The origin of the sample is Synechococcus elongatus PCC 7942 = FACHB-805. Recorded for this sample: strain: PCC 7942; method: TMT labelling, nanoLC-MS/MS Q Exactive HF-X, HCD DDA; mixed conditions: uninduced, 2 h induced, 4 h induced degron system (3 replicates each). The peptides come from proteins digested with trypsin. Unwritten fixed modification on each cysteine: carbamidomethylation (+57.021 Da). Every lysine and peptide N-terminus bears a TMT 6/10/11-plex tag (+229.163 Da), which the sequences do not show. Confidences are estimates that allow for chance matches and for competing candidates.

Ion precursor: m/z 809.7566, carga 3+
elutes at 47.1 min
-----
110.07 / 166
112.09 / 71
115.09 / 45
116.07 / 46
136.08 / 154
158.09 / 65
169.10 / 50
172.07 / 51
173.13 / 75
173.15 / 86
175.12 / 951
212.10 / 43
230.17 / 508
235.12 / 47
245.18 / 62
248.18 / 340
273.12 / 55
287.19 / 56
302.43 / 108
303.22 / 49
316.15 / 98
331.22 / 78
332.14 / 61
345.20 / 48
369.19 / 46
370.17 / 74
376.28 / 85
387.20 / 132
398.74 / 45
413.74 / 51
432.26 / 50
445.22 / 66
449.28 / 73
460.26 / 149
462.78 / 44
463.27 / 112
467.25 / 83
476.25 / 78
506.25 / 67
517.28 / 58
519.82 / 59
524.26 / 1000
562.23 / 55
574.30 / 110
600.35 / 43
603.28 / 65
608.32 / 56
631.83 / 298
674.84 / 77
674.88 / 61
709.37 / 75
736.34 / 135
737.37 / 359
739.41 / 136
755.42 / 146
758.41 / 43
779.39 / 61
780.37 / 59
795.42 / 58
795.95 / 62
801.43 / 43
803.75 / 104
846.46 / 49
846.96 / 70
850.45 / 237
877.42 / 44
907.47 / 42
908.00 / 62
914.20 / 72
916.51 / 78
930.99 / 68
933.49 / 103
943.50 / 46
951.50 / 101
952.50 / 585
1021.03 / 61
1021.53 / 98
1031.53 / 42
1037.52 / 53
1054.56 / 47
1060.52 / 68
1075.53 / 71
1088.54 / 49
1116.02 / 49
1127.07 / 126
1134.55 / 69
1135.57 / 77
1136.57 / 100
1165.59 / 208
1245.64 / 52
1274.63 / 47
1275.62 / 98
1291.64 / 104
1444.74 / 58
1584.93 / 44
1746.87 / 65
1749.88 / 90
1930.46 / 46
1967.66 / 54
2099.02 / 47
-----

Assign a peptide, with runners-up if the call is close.
1. TEGGYITVDAVSLRPDHPDR [99%]

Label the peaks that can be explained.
{"H immonium": 110.07, "R-NH3 immonium": 112.09, "Y immonium": 136.08, "y1-NH3": 158.09, "y1": 175.12, "cleaved tag": 230.17, "internal HP": 235.12, "y2-NH3": 273.12, "a1": 303.22, "internal TVD": 316.15, "b1": 331.22, "y3-H2O": 369.19, "y3-NH3": 370.17, "y3": 387.20, "a2": 432.26, "b2": 460.26, "y4-H2O": 506.25, "b3": 517.28, "y4": 524.26, "internal PDHPD": 562.23, "b4": 574.30, "y11^2": 631.83, "a5": 709.37, "y6": 736.34, "b5": 737.37, "parent-H2O^3": 803.75, "b14^2": 846.46, "b14^2 isotope": 846.96, "b6": 850.45, "b7-H2O": 933.49, "b16-H2O^2": 943.50, "b7": 951.50, "b16^2": 952.50, "b17^2": 1021.03, "b17^2 isotope": 1021.53, "y9-NH3": 1075.53, "b19^2": 1127.07, "b9": 1165.59, "y11-NH3": 1245.64}